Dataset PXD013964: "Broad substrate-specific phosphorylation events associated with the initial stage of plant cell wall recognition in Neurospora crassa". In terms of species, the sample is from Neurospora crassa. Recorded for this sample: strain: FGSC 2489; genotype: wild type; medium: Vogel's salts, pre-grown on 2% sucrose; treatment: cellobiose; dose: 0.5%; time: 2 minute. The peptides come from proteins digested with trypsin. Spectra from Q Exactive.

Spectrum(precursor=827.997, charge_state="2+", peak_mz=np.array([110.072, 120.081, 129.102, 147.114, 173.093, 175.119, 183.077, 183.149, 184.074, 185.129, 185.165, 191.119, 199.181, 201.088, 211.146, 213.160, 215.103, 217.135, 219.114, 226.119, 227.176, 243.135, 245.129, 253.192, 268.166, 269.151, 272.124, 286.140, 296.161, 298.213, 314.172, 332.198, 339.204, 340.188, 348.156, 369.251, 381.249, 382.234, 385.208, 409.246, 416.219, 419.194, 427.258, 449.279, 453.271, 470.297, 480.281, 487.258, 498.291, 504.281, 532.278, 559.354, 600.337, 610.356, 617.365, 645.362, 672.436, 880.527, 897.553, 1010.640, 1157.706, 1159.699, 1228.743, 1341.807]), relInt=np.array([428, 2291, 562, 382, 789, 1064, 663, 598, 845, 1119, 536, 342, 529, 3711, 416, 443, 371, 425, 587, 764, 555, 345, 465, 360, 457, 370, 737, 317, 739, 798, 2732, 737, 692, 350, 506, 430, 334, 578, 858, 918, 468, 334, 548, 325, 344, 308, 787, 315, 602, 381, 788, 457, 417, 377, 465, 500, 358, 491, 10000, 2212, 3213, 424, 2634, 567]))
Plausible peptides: {"EALLAFLPQLTAVIR": "very strong, 99%"}
Elemental formula: C78H131N19O20; Theoretical neutral mass: 1653.9818 Da; Intensity explained: 79%; Bond coverage: 9 of 14; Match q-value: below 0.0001; Protein match: U3 small nucleolar RNA-associated protein 10 (rbg-5, Q7RZM8); Location: 1301-1315; Organism: Neurospora crassa; Observed mass: 1653.979 Da; Stretches of unproven order: E1-A2, P8-Q9, T11-I14
Annotation: imm(F) 120.081, a2 173.093, y1 175.119, b2-H2O 183.077, internal LP-CO 183.149, internal AL 185.129, internal VI-CO 185.165, internal AF-CO 191.119, internal LL-CO 199.181, b2 201.088, internal LP 211.146, internal VI 213.160, internal AF 219.114, internal PQ 226.119, internal LL 227.176, b3-H2O 296.161, internal ALL 298.213, b3 314.172, internal LAF 332.198, internal LPQ 339.204, internal ALLA 369.251, b4-H2O 409.246, b4 427.258, y8^2 449.279, a5 470.297, b5-H2O 480.281, b5 498.291, y5 559.354, internal PQLTAV 610.356, a6 617.365, b6 645.362, y6 672.436, y8-NH3 880.527, y8 897.553, y9 1010.640, y10 1157.706, y11 1228.743, y12 1341.807